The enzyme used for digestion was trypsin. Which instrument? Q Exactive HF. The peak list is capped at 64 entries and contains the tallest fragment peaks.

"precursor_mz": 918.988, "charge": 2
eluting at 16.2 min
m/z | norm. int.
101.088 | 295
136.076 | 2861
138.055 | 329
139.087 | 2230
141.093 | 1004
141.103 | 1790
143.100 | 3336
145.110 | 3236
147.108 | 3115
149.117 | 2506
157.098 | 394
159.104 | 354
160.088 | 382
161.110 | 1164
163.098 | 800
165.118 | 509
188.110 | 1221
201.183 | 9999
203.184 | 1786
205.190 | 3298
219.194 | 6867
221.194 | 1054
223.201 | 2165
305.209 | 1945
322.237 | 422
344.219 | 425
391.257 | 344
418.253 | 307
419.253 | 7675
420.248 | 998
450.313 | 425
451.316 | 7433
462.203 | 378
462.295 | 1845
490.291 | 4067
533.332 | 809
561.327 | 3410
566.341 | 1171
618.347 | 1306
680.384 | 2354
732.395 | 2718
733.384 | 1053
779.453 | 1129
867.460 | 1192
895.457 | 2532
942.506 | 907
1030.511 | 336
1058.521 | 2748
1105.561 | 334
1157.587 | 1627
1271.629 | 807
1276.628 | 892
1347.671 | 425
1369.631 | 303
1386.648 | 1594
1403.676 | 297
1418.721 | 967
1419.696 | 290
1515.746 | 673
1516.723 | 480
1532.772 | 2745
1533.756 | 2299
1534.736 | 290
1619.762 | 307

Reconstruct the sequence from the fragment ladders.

Precursor at m/z 918.988 and 2+, hence neutral mass 1835.961 Da.

Here is the y series, read from the C-terminus and starting from water plus a proton (19.018):
y1 451.316: +432.298 = K(+304.21)
y2 566.341: +115.025 = D
y3 680.384: +114.043 = N
y4 779.453: +99.069 = V
y5 942.506: +163.053 = Y
y6 1105.561: +163.055 = Y
y8 1276.628: +171.067 = tentatively G + N, order unknown
y9 1347.671: +71.043 = A
y10 1418.721: +71.050 = A
Whole peptide (MH+) minus the last y ion: 418.25 = N with the terminal +304.21

b series, reading in from the N-terminus, initial value a proton (1.007):
b1 419.253: +418.246 = N with the terminal +304.21
b2 490.291: +71.038 = A
b3 561.327: +71.036 = A
b4 618.347: +57.020 = G
b5 732.395: +114.048 = N
b6 895.457: +163.062 = Y
b7 1058.521: +163.064 = Y
b8 1157.587: +99.066 = V
b9 1271.629: +114.042 = N
b10 1386.648: +115.019 = D
End of the b ladder to MH+ - H2O: 432.31 = K(+304.21)

The peptide that matches is (+304.21)-NAAGNYYVNDK(+304.21), with a calculated mass of 1835.963 Da.

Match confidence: firm
Identified fragments:
* 136.076 = imm Y
* 305.209 = tag ion
* 391.257 = a(1)
* 419.253 = b(1)
* 451.316 = y(1)
* 462.295 = a(2)
* 490.291 = b(2)
* 533.332 = a(3)
* 561.327 = b(3)
* 566.341 = y(2)
* 618.347 = b(4)
* 680.384 = y(3)
* 732.395 = b(5)
* 779.453 = y(4)
* 867.460 = a(6)
* 895.457 = b(6)
* 942.506 = y(5)
* 1058.521 = b(7)
* 1105.561 = y(6)
* 1157.587 = b(8)
* 1271.629 = b(9)
* 1276.628 = y(8)
* 1347.671 = y(9)
* 1369.631 = b(10)-NH3
* 1386.648 = b(10)
* 1418.721 = y(10)